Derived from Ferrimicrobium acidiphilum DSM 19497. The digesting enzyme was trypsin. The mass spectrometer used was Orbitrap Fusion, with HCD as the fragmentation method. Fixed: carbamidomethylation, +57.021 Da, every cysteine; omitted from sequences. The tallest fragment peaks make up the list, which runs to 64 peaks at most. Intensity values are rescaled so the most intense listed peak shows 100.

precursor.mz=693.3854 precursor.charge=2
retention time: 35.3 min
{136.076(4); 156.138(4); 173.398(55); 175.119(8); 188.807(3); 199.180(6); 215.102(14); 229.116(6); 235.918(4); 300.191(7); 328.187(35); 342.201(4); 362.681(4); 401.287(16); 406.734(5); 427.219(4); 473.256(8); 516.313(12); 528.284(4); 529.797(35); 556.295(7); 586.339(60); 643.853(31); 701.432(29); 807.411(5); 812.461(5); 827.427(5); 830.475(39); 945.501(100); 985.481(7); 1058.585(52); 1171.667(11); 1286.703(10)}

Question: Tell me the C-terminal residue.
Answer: Arginine, R.

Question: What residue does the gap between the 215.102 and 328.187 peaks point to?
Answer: A residue mass of 113.084, that of leucine or isoleucine (L/I), matches the observed gap of 113.085.

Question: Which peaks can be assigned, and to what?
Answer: 175.12 -> y1+, 401.29 -> y3+, 516.31 -> y4+, 701.43 -> y6+, 830.48 -> y7+, 945.50 -> y8+, 473.26 -> y8++, 1058.59 -> y9+, 529.80 -> y9++, 1171.67 -> y10+, 586.34 -> y10++, 1286.70 -> y11+, 643.85 -> y11++, 215.10 -> b2+, 328.19 -> b3+, 556.30 -> b5+, 985.48 -> b9+, 812.46 -> y7-H2O+, 406.73 -> y7-H2O++, 427.22 -> b8-NH3++, 300.19 -> a3+, 229.12 -> internal-DI, 342.20 -> internal-DIL

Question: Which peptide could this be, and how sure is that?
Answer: VDILDEGKDLLR (0.99)

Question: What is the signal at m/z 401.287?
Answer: The peak at m/z 401.287 is assigned to y3+, which represents the last 3 residues (LLR), charge 1+.